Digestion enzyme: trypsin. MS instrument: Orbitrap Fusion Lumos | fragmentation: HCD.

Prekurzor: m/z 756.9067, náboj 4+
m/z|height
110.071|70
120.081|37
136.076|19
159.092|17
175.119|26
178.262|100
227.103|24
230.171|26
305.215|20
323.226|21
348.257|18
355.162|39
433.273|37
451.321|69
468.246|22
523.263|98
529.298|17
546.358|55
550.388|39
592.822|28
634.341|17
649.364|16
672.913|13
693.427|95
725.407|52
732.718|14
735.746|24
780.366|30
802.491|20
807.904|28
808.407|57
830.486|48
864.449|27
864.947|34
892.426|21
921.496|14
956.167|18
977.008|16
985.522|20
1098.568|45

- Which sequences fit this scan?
  [TMTpro]-QLFHPEQLITGK[TMTpro]EDAAN[Deamidated]NYAR
P(correct): 0.95

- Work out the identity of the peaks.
  y1 (175.119); y4 (523.263); y7 (780.366); y12^2 (807.904); y13^2 (864.449); b1 (433.273); b2 (546.358); b3 (693.427); b4 (830.486); b7^2 (592.822); b8^2 (649.364); a4 (802.491); int. PE (227.103); int. PEQ (355.162); int. PEQL (468.246); H immonium (110.071); F immonium (120.081); Y immonium (136.076); tag ion (305.215); y13^2 M+1 (864.947)

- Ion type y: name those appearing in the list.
  y1, y4, y7, y12 and y13.